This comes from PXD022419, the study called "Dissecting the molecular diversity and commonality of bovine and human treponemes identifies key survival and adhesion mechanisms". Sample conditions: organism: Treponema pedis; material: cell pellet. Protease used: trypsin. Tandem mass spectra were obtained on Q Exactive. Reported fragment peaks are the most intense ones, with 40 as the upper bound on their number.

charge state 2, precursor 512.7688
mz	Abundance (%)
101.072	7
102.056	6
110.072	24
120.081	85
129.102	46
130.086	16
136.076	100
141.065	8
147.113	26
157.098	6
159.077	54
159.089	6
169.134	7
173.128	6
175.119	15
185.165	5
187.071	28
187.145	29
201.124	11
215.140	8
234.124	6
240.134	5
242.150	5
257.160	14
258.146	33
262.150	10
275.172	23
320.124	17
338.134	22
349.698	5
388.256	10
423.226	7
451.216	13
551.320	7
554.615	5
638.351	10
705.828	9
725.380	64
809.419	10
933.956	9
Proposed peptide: DAISSYLQK, 99%
Mods: none | Chemical formula: C45H73N11O16 | Monoisotopic mass: 1023.5237 Da | Precursor mass error: -0.6 ppm | Cleavages seen: 7 of 8 | Protein: Flagellar Assembly Protein A N-terminal region domain-containing protein (TPE_0147, S5ZXB0) | Precursor neutral mass: 1023.523 Da
Peak identities: y1+ at 147.11; y2+ at 275.17; y3+ at 388.26; y4+ at 551.32; y5+ at 638.35; y6+ at 725.38; b2+ at 187.07; y1-H2O+ at 129.10; y1-NH3+ at 130.09; y2-H2O+ at 257.16; y2-NH3+ at 258.15; a2+ at 159.08; IS-CO internal at 173.13; IS internal at 201.12; LQ internal at 242.15; SSY-H2O internal at 320.12; SSY internal at 338.13; ISSY internal at 451.22; immonium Q at 101.07; immonium Y at 136.08